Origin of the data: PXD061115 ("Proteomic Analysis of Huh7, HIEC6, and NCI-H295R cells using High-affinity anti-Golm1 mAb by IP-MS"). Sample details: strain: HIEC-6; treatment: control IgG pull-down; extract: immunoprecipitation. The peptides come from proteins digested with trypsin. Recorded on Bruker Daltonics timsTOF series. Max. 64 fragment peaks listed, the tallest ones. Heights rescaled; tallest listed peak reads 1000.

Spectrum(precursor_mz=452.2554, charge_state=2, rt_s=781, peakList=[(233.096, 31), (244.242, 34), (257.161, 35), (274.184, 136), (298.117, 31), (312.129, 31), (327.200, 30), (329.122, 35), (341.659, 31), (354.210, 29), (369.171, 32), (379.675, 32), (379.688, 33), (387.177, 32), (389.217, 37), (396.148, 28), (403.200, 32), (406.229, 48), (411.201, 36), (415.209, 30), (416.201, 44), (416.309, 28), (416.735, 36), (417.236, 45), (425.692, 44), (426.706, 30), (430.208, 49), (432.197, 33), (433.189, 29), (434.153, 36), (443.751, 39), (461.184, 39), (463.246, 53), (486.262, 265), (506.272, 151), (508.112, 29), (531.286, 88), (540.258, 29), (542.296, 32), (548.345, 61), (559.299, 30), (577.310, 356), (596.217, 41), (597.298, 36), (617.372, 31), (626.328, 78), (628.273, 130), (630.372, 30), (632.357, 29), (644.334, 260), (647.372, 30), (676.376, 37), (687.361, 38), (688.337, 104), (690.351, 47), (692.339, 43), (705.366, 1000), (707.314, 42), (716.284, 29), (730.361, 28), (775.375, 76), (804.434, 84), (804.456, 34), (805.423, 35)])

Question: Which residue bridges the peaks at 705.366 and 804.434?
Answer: The spacing of 99.068 matches valine (V), whose residue mass is 99.068.

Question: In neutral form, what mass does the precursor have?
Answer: Using (m/z − 1.00728) × 2, the mass is 902.496 Da.

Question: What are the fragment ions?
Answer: 705.37 [y6]; 577.31 [y5]; 506.27 [y4]; 274.18 [y2]; 688.34 [y6-17]; 804.43 [y7]; 687.36 [y6-18]; 257.16 [y2-17]; 403.20 [int. ATMV]; 233.10 [int. TM]; 327.20 [b3]; 559.30 [y5-18]

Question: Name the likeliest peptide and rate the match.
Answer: VVQATMVR (99%)

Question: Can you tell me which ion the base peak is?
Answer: mz=705.366; ion=y6; description=the last 6 residues (QATMVR), charge 1+

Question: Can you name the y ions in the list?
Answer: y2, y4, y5, y6 and y7.

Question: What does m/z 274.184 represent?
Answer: Assignment for m/z 274.184: y2, i.e. the last 2 residues (VR), charge 1+.